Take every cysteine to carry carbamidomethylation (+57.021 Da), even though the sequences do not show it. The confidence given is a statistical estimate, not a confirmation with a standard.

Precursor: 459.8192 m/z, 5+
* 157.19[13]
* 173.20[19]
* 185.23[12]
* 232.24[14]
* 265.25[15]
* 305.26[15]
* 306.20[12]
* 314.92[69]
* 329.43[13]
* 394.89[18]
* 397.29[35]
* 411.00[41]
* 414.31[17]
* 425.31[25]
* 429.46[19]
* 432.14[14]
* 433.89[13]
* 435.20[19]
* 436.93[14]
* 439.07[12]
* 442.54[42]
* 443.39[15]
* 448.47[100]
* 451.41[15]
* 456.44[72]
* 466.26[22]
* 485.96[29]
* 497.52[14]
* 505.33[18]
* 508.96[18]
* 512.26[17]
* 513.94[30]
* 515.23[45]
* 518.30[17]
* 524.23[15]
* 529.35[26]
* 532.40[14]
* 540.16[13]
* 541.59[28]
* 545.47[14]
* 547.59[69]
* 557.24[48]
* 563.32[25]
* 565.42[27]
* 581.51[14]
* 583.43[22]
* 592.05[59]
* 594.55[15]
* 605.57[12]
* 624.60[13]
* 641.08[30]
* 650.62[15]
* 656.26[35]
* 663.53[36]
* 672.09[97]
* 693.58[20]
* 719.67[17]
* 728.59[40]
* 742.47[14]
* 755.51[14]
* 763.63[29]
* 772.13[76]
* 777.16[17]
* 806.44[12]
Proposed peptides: {"CVHCVPSLCGVDHTERRGR": "99%"}
Mods: only the fixed ones | Chemical formula: C91H151N35O29S3 | Monoisotopic mass: 2294.0579 Da | Error: +0.7 ppm | Bond coverage: 9 of 18 | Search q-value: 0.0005 | Measured neutral mass: 2294.060 Da
Ions assigned: 157.19 [y_1-H2O], 232.24 [y_2], 397.29 [b_3], 448.47 [y_11+++], 513.94 [y_8++], 515.23 [y_13+++], 547.59 [y_14+++], 557.24 [b_4 or b_9++], 563.32 [y_9++], 592.05 [y_10++], 656.26 [b_5], 672.09 [y_11++], 728.59 [y_12++], 772.13 [y_13++]

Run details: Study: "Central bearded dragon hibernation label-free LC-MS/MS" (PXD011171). Sample source (organism): Pogona vitticeps. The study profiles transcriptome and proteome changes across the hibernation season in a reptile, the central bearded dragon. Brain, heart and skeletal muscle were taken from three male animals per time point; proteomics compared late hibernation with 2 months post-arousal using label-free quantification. Peptides were produced with trypsin as the protease. The peptides were measured on Orbitrap Fusion Lumos. Fragments were measured at unit resolution, so match them within 0.5 m/z.